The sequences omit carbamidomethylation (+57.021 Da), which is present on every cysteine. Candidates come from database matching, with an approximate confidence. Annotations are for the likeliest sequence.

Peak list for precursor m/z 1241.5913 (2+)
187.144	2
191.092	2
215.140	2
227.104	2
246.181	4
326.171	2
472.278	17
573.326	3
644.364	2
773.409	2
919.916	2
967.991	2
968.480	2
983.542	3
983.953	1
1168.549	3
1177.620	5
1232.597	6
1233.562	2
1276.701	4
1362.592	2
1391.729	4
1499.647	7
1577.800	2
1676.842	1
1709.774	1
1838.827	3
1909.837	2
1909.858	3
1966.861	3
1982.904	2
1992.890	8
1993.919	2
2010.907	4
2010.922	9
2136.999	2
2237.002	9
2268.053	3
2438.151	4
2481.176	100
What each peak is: 187.144 [a2], 215.140 [b2], 227.104 [int(PE)], 246.181 [y2], 326.171 [int(PEV)], 472.278 [y4], 573.326 [y5], 644.364 [y6], 773.409 [y7], 919.916 [b16++], 967.991 [y17++], 983.542 [y9], 1168.549 [b21++], 1232.597 [prec-H2O++], 1276.701 [y11], 1362.592 [b12], 1391.729 [y12], 1499.647 [b13], 1577.800 [y14], 1676.842 [y15], 1709.774 [b15], 1838.827 [b16], 1909.858 [b17], 1992.890 [b18-H2O], 2010.907 [b18], 2136.999 [y19], 2237.002 [b20], 2268.053 [y20]
Possible identities:
1. TLMSDEEVADDRHPIEATPEVK [secure, 99%]
Calculated mass: 2481.1693 Da
Precursor error: -0.5 ppm
Share of listed intensity explained: 44%
Bond coverage: 15 of 21
Source protein: Cytochrome bc1 complex Rieske iron-sulfur subunit (aioB, A0ABY3Z8I0)
Taxon: Streptomyces rimosus
Residues whose order the peaks leave open: T1-L2, S4-D5, A9-D10, P14-I15, P19-E20

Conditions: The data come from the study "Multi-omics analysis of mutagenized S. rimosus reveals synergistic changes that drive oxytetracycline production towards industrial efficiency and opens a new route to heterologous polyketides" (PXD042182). Species of origin: Streptomyces rimosus subsp. rimosus. Recorded for this sample: material: cells. The peptides come from proteins digested with trypsin. Instrument = Q Exactive HF. These are deconvoluted peaks, so an ion of higher charge, the precursor included, can appear at its 1+ m/z.